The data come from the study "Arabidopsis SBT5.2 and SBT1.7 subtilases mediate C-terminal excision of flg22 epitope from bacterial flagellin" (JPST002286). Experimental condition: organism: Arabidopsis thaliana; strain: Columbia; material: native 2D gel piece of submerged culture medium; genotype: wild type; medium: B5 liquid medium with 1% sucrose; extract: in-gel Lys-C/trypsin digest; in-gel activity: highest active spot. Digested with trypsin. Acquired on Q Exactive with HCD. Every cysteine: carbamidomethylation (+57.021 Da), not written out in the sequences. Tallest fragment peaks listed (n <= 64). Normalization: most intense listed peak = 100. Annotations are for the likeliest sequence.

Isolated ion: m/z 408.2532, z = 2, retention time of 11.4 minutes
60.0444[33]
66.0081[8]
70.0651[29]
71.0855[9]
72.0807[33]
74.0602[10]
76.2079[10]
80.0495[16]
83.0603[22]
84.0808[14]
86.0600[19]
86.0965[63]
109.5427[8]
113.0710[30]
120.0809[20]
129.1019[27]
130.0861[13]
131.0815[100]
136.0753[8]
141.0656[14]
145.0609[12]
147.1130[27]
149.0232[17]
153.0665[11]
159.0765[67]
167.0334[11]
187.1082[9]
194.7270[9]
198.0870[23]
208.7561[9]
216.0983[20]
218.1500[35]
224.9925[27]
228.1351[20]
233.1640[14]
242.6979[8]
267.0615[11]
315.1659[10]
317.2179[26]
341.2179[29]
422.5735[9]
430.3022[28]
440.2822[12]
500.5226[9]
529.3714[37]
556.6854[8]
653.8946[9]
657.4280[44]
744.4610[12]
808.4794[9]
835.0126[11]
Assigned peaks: 147.1130 is y(1)+, 218.1500 is y(2)+, 317.2179 is y(3)+, 430.3022 is y(4)+, 529.3714 is y(5)+, 657.4280 is y(7)+, 744.4610 is y(8)+, 159.0765 is b(2)+, 216.0983 is b(3)+, 129.1019 is y(1)-H2O+, 130.0861 is y(1)-NH3+, 141.0656 is b(2)-H2O+, 198.0870 is b(3)-H2O+, 131.0815 is a(2)+, 145.0609 is int(SG), 228.1351 is int(GAV), 315.1659 is int(SGAV), 341.2179 is int(GAVL), 60.0444 is immonium S, 72.0807 is immonium V, 84.0808 is immonium K-NH3, 86.0965 is immonium L/I
Candidate sequences: {"ASGAVLVAK": "near certain, 99%"}
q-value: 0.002
Observed mass: 814.492 Da
Order not fixed by the main ion series: none